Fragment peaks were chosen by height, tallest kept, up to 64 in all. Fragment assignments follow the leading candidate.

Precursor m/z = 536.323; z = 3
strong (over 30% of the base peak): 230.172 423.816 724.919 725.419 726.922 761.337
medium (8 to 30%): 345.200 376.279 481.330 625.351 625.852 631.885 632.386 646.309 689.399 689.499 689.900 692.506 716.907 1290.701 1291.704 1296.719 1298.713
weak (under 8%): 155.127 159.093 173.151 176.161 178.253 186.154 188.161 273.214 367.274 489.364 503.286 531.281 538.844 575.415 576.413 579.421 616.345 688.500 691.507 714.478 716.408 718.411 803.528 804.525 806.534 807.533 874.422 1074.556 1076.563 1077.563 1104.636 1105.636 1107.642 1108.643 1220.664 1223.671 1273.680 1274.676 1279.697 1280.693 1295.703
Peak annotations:
ion	m/z
imm(W)	159.093
cleaved tag	230.172
b1	345.200
y2++	367.274
y1	376.279
y3++	423.816
y4++	481.330
a2	503.286
b2	531.281
y5++	538.844
b6++	616.345
y6++	631.885
y6++ M+1	632.386
b3	646.309
b4	761.337
b5	874.422
Peptide: [+229.1629]-DWDDIK[+229.1629]K[+229.1629] (confidence 0.99)
Formula: C65[13C]12H122N13[15N]3O20 | Theoretical neutral mass: 1605.9335 Da | Bonds covered: 6 of 6 | Source protein: Transcriptional regulator, XRE family (Dhaf_1442, B8FNX1) | Residues: 6-12 | Residues the ladder does not order: none

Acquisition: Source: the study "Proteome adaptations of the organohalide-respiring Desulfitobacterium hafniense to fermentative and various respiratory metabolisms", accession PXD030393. Sample source (organism): Desulfitobacterium hafniense DCB-2. Sample conditions: strain: DCB-2; material: cells; extract: OFF-Gel peptide fraction; fraction: 02. Proteolytic enzyme: trypsin. Peptides were fragmented with HCD and the spectra were recorded on Orbitrap Fusion Lumos.